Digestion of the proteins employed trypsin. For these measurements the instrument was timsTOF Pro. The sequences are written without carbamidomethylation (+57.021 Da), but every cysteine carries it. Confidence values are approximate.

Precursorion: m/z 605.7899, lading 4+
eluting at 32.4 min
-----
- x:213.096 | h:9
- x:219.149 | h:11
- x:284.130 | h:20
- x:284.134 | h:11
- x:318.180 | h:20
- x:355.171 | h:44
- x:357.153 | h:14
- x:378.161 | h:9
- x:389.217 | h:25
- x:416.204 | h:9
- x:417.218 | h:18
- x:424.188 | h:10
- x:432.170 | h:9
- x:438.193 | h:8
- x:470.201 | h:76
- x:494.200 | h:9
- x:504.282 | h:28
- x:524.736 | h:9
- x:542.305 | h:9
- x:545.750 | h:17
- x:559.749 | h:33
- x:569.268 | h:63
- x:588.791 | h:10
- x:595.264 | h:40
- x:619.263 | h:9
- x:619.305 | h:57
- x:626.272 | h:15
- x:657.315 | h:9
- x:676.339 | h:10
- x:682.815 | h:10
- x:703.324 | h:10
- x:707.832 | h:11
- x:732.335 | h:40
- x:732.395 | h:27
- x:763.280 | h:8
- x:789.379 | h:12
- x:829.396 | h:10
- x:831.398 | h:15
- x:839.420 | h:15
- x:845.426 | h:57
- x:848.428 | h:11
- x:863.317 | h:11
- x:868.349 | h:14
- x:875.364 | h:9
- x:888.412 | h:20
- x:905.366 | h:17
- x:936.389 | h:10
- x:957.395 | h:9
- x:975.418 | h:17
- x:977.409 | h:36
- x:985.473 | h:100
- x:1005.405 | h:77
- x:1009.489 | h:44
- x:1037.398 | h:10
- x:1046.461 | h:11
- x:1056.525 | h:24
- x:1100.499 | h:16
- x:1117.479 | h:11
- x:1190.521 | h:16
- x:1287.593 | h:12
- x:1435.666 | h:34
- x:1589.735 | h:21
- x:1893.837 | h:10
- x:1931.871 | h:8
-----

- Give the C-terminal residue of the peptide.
  Residue: histidine (H).

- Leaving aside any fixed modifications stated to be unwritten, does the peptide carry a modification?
  None to report.

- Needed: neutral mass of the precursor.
  The neutral mass is 2419.130 Da, from (m/z − 1.00728) × 4.

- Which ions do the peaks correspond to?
  213.096 y2+ | 284.134 y3+ | 355.171 y4+ | 470.201 y5+ | 569.268 y6+ | 732.335 y7+ | 831.398 y8+ | 416.204 y8++ | 888.412 y9+ | 985.473 y10+ | 1056.525 y11+ | 318.180 b3+ | 389.217 b4+ | 676.339 b7+ | 626.272 b12++ | 682.815 b13++ | 1435.666 b14+ | 1589.735 b16+ | 219.149 a2+

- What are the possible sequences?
  FVAATDAGHDEHLAPGVYVDAAGH
Estimated probability: 0.99
Other contenders: none

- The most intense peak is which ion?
  The ion observed at m/z 985.473 is y10+. It represents the last 10 residues (PGVYVDAAGH), charge 1+.